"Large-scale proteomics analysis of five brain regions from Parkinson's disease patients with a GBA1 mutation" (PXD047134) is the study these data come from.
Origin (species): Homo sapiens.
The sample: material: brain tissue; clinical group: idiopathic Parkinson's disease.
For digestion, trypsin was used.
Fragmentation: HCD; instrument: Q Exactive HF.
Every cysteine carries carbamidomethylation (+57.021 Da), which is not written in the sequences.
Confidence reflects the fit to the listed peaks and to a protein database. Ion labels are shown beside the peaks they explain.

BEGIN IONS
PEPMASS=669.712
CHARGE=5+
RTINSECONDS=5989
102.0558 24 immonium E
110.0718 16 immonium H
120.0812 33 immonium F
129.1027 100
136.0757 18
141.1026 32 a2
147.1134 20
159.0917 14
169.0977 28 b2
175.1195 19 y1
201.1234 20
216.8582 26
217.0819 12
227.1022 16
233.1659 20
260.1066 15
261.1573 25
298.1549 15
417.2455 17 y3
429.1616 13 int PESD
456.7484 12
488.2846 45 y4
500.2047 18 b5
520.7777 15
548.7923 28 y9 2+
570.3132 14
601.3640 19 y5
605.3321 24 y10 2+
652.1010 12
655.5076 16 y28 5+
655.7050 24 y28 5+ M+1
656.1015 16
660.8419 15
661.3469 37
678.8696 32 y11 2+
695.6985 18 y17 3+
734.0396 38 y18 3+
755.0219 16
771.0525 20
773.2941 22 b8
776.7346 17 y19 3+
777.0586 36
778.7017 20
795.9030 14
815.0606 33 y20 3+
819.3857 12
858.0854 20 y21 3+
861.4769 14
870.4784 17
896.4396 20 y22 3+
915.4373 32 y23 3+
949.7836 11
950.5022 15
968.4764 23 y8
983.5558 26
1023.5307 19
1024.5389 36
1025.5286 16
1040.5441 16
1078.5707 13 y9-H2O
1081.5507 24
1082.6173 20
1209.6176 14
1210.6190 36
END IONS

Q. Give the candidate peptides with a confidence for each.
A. APESDTGDEDQDQERDTVFLKDN[Deamidated]HLAIER [highly likely]